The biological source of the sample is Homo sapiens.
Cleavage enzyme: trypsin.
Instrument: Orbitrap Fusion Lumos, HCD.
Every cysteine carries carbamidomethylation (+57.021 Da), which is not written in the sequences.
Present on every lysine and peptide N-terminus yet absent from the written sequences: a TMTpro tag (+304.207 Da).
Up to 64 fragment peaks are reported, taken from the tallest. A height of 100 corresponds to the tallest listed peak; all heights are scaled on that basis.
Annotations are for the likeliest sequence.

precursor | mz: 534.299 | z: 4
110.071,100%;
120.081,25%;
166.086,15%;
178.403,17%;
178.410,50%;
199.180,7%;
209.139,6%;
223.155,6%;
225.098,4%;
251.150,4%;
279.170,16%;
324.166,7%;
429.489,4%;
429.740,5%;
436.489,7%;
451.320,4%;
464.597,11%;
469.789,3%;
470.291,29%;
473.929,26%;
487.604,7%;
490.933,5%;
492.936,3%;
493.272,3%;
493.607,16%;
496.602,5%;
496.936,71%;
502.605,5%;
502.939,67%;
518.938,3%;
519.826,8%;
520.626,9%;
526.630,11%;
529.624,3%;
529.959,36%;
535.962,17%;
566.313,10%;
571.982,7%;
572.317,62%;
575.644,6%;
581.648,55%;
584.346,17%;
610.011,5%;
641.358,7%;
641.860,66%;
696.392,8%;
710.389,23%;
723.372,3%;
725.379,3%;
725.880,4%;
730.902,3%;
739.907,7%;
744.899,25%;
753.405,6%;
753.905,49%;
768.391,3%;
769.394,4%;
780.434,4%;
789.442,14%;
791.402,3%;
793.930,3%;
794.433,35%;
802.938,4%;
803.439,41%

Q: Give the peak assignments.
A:
110.071: imm. H
502.939: b(8)(3+)
641.860: b(6)(2+)
581.648: b(10)(3+)
753.905: b(8)(2+)
803.439: b(9)(2+)
794.433: b(9)-H2O(2+)
470.291: b(3)(2+)
473.929: b(7)(3+)
744.899: b(8)-H2O(2+)
120.081: imm. F
710.389: b(7)(2+)
584.346: b(5)(2+)
535.962: b(9)(3+)
279.170: y(2)
166.086: y(1)
519.826: b(4)(2+)
324.166: internal-HSV
223.155: internal-HL-CO
251.150: internal-HL
225.098: internal-HS

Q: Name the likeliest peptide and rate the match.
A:
  KSDVEDHSVHLLF (confidence 99%)

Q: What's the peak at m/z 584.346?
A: The annotation at m/z 584.346 is b(5)(2+), which stands for the first 5 residues (KSDVE), charge 2+.

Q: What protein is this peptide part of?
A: Thymidylate kinase (DTYMK, P23919), residues 60 to 72.